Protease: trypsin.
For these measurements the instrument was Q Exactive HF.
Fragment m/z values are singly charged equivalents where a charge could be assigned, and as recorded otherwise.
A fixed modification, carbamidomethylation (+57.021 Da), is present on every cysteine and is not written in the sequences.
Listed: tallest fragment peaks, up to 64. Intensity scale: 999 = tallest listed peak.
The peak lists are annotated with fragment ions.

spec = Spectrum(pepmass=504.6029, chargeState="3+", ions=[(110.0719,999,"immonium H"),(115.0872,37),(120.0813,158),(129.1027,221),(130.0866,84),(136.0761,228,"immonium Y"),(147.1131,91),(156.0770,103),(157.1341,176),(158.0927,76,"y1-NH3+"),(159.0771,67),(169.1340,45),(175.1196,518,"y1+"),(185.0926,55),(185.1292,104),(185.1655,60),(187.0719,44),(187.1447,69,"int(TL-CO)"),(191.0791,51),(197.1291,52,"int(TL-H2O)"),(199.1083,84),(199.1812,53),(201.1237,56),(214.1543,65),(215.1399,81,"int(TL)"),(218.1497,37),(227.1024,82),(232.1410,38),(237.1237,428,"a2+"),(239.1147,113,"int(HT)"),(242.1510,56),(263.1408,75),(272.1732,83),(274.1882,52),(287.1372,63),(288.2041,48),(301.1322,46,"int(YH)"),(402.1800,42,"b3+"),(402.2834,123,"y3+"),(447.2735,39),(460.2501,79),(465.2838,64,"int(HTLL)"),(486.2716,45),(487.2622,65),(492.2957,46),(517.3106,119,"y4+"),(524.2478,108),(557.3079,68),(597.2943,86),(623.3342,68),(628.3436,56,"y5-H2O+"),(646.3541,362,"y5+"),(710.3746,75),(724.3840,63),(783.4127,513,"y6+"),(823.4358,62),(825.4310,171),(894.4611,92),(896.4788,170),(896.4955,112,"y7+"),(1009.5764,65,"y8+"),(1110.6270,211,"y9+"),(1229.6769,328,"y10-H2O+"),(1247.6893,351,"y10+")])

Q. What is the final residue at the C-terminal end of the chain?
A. Arginine (R).

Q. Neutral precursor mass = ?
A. 1510.787 Da. Working: subtract the proton mass 1.00728 from the m/z, then multiply by 3.

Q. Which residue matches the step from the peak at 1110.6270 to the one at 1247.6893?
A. That is a gap of 137.0623, so it matches histidine (H) (residue mass 137.0589).

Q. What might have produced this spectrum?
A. TYHTLLHEDVKR (prob. 0.99)

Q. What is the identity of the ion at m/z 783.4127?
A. The peak at m/z 783.4127 is y6+: the last 6 residues (HEDVKR), charge 1+.

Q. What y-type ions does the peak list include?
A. y1, y3, y4, y5, y6, y7, y8, y9 and y10.